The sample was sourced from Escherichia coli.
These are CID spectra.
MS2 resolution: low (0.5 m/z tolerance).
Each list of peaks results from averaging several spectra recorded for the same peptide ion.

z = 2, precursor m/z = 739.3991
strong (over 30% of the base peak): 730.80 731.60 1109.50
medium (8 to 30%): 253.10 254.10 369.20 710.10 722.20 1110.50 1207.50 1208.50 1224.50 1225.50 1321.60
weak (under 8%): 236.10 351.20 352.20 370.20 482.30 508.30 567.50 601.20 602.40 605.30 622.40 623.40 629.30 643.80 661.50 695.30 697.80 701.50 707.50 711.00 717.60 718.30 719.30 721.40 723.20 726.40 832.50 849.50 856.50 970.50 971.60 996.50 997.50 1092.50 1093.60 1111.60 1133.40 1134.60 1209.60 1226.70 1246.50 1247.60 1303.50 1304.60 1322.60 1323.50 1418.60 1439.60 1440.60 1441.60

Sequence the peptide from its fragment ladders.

The precursor sits at m/z 739.3991 with charge 2+, so the neutral mass is 1476.784 Da.

y series read C-terminus first; origin at water plus a proton (19.018):
y ion 508.30: +489.28 = an open gap
y ion 622.40: +114.10 = N
y ion 849.50: +227.10 = a gap that fits A + R, or K/Q + V, or L/I + N (order open)
y ion 996.50: +147.00 = F
y ion 1109.50: +113.00 = L/I
y ion 1224.50: +115.00 = D
y ion 1321.60: +97.10 = P
Step from the final y ion to the whole peptide (MH+): 156.19 = R

b series, reading in from the N-terminus, initial value a proton (1.007):
b ion 369.20: +368.19 = an open gap
b ion 482.30: +113.10 = L/I
b ion 629.30: +147.00 = F
b ion 856.50: +227.20 = a gap that fits A + R, or K/Q + V, or L/I + N (order open)
b ion 970.50: +114.00 = N
b ion 1133.40: +162.90 = Y
b ion 1246.50: +113.10 = L/I
From the last b ion to the whole peptide (MH+ - H2O): 213.28 = a gap that fits G + R, or N + V (order open)

These steps get as far as RPDLF{227.20}NYL{213.28}, leaving the gaps open. L stands for leucine or isoleucine, which have the same mass.

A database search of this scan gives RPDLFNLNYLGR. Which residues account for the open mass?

NL weighs 227.127, for the gap of 227.20.
GR weighs 213.123, for the gap of 213.28.
The peptide's calculated mass is 1476.784 Da.

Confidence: near certain
Assignments: 730.80 is precursor-H2O++, 1109.50 is y(9), 1110.50 is y(9) 13C, 369.20 is b(3), 1224.50 is y(10), 1207.50 is y(10)-NH3, 1225.50 is y(10) 13C, 1208.50 is y(10)-NH3 13C, 1321.60 is y(11), 1322.60 is y(11) 13C, 996.50 is y(8), 351.20 is b(3)-H2O, 1133.40 is b(9), 970.50 is b(8), 370.20 is b(3) 13C, 849.50 is y(7), 482.30 is b(4), 997.50 is y(8) 13C, 1246.50 is b(10), 971.60 is b(8) 13C, 629.30 is b(5), 622.40 is y(5), 718.30 is y(6)-NH3, 856.50 is b(7), 1134.60 is b(9) 13C, 661.50 is y(11)++, 508.30 is y(4), 236.10 is b(2)-H2O, 1247.60 is b(10) 13C, 719.30 is y(6)-NH3 13C